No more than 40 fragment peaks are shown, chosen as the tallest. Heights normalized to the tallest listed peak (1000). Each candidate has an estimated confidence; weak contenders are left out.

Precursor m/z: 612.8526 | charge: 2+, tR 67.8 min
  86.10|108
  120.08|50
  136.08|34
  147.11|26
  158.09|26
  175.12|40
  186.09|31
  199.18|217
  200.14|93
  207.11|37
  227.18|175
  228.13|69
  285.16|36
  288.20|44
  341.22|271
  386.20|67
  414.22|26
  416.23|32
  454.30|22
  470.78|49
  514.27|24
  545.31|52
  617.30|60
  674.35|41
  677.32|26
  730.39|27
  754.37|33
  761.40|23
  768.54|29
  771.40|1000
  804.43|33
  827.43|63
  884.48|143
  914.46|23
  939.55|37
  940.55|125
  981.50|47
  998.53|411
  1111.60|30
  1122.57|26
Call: LLNLPEQELR (firm)
PTMs: none
Molecular formula: C54H93N15O17
Monoisotopic mass: 1223.6874 Da
Precursor mass error: +2.7 ppm
Share of listed intensity explained: 77%
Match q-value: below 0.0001
Protein match: RNA helicase (TGME49_298020, S8GUE5)
Organism: Toxoplasma gondii
Observed mass: 1223.691 Da
Residues the ladder does not order: Q7-E8
Identified fragments: 86.10 -> immonium L/I | 158.09 -> y1-NH3 | 175.12 -> y1 | 199.18 -> a2 | 200.14 -> internal LN-CO | 227.18 -> b2 | 228.13 -> internal LN | 288.20 -> y2 | 341.22 -> b3 | 386.20 -> y6^2 | 454.30 -> b4 | 545.31 -> y4 | 674.35 -> y5 | 754.37 -> y6-NH3 | 771.40 -> y6 | 884.48 -> y7 | 981.50 -> y8-NH3 | 998.53 -> y8

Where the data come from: Sample source (organism): Toxoplasma gondii ME49. The sample: strain: ME49; extract: in-gel tryptic digest. Digest: trypsin. Source instrument: Orbitrap Eclipse.